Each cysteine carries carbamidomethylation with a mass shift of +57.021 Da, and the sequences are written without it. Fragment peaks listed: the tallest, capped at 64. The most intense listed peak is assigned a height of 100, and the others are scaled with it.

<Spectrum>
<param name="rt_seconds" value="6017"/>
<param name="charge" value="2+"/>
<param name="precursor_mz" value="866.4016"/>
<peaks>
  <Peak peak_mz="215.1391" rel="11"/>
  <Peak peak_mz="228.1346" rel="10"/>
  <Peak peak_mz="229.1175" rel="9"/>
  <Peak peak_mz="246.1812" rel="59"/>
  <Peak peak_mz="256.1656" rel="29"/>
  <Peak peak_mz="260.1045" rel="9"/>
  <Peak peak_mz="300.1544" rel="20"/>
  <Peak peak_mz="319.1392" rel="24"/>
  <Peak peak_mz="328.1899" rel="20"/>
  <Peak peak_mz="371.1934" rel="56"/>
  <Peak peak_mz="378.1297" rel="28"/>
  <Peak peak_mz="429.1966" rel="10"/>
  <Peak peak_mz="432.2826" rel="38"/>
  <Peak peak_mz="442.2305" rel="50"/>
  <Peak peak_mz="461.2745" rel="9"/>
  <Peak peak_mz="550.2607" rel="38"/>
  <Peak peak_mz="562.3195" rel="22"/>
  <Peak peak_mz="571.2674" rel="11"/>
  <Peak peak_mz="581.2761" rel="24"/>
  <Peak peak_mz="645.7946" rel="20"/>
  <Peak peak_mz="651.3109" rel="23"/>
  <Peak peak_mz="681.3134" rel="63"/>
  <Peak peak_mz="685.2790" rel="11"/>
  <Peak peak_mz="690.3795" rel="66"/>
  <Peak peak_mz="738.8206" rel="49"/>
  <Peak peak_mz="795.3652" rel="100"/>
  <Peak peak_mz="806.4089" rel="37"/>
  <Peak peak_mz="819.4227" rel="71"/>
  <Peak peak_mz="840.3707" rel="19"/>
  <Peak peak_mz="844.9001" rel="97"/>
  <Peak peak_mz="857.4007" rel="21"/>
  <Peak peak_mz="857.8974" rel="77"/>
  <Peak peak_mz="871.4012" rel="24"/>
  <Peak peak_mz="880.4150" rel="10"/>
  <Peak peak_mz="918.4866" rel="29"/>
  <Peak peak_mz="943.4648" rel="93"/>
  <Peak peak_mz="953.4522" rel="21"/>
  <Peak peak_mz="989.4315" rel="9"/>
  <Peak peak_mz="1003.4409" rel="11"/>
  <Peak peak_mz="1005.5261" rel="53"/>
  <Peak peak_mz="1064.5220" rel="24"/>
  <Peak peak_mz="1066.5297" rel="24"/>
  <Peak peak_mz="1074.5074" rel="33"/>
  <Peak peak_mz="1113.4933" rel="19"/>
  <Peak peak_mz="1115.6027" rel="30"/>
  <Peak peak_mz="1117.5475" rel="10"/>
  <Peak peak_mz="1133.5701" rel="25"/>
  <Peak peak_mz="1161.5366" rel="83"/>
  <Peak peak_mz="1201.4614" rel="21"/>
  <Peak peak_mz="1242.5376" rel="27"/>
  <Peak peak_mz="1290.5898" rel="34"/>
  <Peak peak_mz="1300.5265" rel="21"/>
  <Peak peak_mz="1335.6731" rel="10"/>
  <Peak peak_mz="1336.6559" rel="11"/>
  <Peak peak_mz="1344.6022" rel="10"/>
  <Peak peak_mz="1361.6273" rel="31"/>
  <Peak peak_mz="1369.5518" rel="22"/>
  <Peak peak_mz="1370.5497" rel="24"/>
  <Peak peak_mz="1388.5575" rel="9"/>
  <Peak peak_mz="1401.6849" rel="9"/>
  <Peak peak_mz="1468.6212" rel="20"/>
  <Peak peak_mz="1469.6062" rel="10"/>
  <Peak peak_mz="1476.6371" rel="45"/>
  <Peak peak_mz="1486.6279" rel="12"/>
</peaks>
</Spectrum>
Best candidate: [Carbamyl]-VLDAESMHDCVSVVK
Match confidence: 99%
Mods: carbamylation on the N-terminus
Calculated mass: 1730.7968 Da
Precursor error: -4.7 ppm
Bonds covered: 11 of 14
Source protein: E3 ubiquitin-protein ligase HUWE1 (HUWE1, Q7Z6Z7)
Observed mass: 1730.789 Da
Residues whose order the peaks leave open: D9-C10, S12-V13, V14-K15
Annotation: y2 +VK 246.1812 | y4 +SV 432.2826 | y7 +DCV 806.4089 | y8 +H 943.4648 | y9 +M 1074.5074 | y10 +S 1161.5366 | y10++ 581.2761 | y11 +E 1290.5898 | y11++ 645.7946 | y12 +A 1361.6273 | y12++ 681.3134 | y13 +D 1476.6371 | y13++ 738.8206 | y14++ +L 795.3652 | b2 +[Carbamyl]-VL 256.1656 | b3 +D 371.1934 | b4 +A 442.2305 | b5 +E 571.2674 | b10 1201.4614 | b11 +V 1300.5265 | b13 +SV 1486.6279 | y12-NH3 1344.6022 | b12-H2O 1369.5518 | b12-H2O++ 685.2790 | b13-H2O 1468.6212 | prec-H2O++ 857.4007 | prec-NH3++ 857.8974 | int LD 229.1175 | int CV 260.1045 | int LDA 300.1544 | int LDAE 429.1966 | b12-H2O isotope 1370.5497

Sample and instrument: Biological source: Homo sapiens. A methods benchmark asking whether a fast online 2D SCX-RP UHPLC-MS/MS workflow can match or beat long-gradient 1D RP UHPLC-MS/MS for proteome coverage, given total analysis time and sample amount. A human cell lysate digest was analysed by 1D runs with gradients from 45 to 600 min in triplicate, and by 2D runs with short or long gradients over SCX salt-step fractions. The sample: run type: fraction series; material: cell lysate tryptic digest; method: 2D SCX-RP UHPLC-MS/MS, long gradients; fraction: SCX 10 mM salt step. Peptides were produced with trypsin as the protease. Spectra were acquired by HCD fragmentation.